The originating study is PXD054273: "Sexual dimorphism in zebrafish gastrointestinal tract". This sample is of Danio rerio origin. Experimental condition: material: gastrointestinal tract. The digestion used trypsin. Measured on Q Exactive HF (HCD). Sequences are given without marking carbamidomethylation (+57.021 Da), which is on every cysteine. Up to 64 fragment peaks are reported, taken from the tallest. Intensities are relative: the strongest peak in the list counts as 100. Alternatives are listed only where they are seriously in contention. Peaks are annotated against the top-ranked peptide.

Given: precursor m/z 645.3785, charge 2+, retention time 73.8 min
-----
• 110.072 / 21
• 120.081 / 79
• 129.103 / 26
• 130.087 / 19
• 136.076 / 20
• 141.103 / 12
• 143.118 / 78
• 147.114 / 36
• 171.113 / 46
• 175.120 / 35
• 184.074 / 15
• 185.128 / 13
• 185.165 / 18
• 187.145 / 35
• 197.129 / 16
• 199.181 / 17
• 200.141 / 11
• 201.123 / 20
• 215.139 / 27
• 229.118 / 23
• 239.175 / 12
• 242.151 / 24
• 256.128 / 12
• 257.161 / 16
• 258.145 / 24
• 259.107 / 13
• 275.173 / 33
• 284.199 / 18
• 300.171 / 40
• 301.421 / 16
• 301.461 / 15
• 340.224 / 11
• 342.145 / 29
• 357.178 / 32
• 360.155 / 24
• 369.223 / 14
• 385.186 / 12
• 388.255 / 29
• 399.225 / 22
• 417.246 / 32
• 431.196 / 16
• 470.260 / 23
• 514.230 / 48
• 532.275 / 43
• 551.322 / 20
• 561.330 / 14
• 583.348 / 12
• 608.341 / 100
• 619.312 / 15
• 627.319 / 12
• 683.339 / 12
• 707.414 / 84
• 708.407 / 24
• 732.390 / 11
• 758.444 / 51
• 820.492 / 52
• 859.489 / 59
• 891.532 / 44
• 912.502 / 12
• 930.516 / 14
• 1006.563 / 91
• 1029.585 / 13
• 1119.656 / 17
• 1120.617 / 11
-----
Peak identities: y1 147.114 | y2 275.173 | y3 388.255 | y4 551.322 | y5 608.341 | y6 707.414 | y7 820.492 | y8 891.532 | y9 1006.563 | y10 1119.656 | b2 171.113 | b3 284.199 | b4 399.225 | b5 470.260 | b6 583.348 | y1-H2O 129.103 | y1-NH3 130.087 | y2-H2O 257.161 | y2-NH3 258.145 | a2 143.118 | int AL 185.128 | int ID-CO 201.123 | int ID 229.118 | int IQ 242.151 | imm. Y 136.076
Rank 1: GLIDALVGYIQK
Posterior probability: 99%
Lower-ranked matches: nothing close
Modified residues: none
Chemical formula: C60H100N14O17
Mass error: +2.6 ppm
Explained intensity: 50%
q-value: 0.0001
Order not shown by the fragments: G1-L2